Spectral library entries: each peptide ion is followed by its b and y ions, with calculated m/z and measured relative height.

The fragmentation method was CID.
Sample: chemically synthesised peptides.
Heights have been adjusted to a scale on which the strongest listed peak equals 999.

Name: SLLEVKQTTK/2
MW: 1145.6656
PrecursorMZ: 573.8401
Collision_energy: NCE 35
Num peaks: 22
201.123 147 b2
248.160 37 y2
303.184 1 y5^2
314.207 83 b3
349.208 57 y3
352.719 36 y6^2
399.740 6 b7^2
417.240 40 y7^2
443.250 138 b4
450.263 1 b8^2
473.782 999 y8^2
477.267 181 y4
530.324 79 y9^2
542.318 100 b5
605.362 318 y5
670.413 22 b6
704.430 443 y6
798.472 48 b7
833.473 463 y7
899.520 55 b8
946.557 348 y8
1000.567 62 b9

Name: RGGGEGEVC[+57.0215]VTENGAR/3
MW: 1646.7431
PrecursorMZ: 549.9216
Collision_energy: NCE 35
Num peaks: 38
175.119 39 y1
209.114 5 y4^2
214.130 2 b2
229.111 3 b5^2
246.156 50 y2
257.622 3 b6^2
271.151 1 b3
303.178 127 y3
322.143 23 b7^2
324.159 237 y6^2
328.173 7 b4
371.678 275 b8^2
373.693 120 y7^2
417.220 357 y4
451.693 422 b9^2
453.709 493 y8^2
457.215 89 b5
501.227 948 b10^2
503.243 249 y9^2
514.237 169 b6
546.263 39 y5
596.275 10 y11^2
616.272 189 b12^2
643.279 464 b7
647.311 999 y6
660.796 5 y12^2
673.294 271 b13^2
689.307 10 y13^2
701.804 143 b14^2
737.323 171 b15^2
742.348 360 b8
746.328 367 y15^2
746.379 367 y7
902.378 220 b9
906.410 215 y8
1001.447 143 b10
1005.478 16 y9
1102.495 9 b11

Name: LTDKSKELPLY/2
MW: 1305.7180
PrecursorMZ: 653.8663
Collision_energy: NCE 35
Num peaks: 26
215.139 57 b2
273.150 4 b5^2
295.165 87 y2
330.166 34 b3
337.198 4 b6^2
392.218 495 y3
425.239 22 y7^2
458.261 88 b4
489.287 128 y8^2
505.302 175 y4
506.787 225 b9^2
545.293 137 b5
546.800 204 y9^2
563.329 999 b10^2
597.324 346 y10^2
634.345 26 y5
673.388 54 b6
762.440 90 y6
802.430 103 b7
849.472 316 y7
915.515 765 b8
977.567 85 y8
1012.567 107 b9
1092.594 88 y9
1125.651 180 b10
1193.641 7 y10

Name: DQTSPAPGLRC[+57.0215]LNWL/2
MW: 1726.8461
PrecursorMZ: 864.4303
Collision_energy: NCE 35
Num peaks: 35
244.093 14 b2
318.181 58 y2
345.140 21 b3
432.173 92 b4
432.224 92 y3
512.265 9 b10^2
516.276 2 y8^2
529.225 24 b5
545.308 95 y4
564.803 127 y9^2
592.280 13 b11^2
600.262 165 b6
600.321 165 y10^2
648.822 289 b12^2
648.848 289 y11^2
692.364 182 y12^2
697.315 119 b7
705.843 159 b13^2
742.888 267 y13^2
754.337 43 b8
798.883 999 b14^2
806.917 107 y14^2
861.440 1 y6
867.421 2 b9
974.524 37 y7
1023.522 112 b10
1031.546 45 y8
1128.598 961 y9
1183.552 94 b11
1199.635 41 y10
1296.636 715 b12
1296.688 715 y11
1383.720 77 y12
1410.679 223 b13
1484.768 34 y13